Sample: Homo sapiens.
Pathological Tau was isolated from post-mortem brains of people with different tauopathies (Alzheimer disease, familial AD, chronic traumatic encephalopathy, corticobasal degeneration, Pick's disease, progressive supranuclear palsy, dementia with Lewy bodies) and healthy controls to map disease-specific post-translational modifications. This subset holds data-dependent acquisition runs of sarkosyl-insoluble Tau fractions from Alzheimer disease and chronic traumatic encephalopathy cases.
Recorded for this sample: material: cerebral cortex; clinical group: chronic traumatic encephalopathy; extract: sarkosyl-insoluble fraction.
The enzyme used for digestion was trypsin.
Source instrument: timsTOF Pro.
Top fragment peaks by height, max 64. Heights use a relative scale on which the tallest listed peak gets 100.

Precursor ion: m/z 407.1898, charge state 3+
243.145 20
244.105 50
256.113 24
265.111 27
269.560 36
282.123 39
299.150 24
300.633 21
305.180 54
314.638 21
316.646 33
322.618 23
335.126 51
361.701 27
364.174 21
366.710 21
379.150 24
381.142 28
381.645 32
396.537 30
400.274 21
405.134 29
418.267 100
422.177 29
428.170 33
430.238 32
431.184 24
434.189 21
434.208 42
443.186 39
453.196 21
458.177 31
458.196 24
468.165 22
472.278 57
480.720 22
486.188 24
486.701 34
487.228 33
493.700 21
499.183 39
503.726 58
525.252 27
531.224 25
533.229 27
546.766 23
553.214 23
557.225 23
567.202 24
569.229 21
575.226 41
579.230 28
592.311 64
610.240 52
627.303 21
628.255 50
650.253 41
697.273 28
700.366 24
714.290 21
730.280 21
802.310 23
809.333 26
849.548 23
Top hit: SGHC(+71.04)TAC(+71.04)LTGK
Certainty: highly likely
Molecular formula: C48H82N16O17S2; Share of listed intensity explained: 20%; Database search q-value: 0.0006; Organism: Homo sapiens; Precursor neutral mass: 1218.548 Da
Peak assignments:
m/z 282.123: b_3
m/z 305.180: y_3
m/z 418.267: y_4
m/z 458.196: b_8++
m/z 592.311: y_5
m/z 610.240: b_6-H2O
m/z 628.255: b_6
m/z 802.310: b_7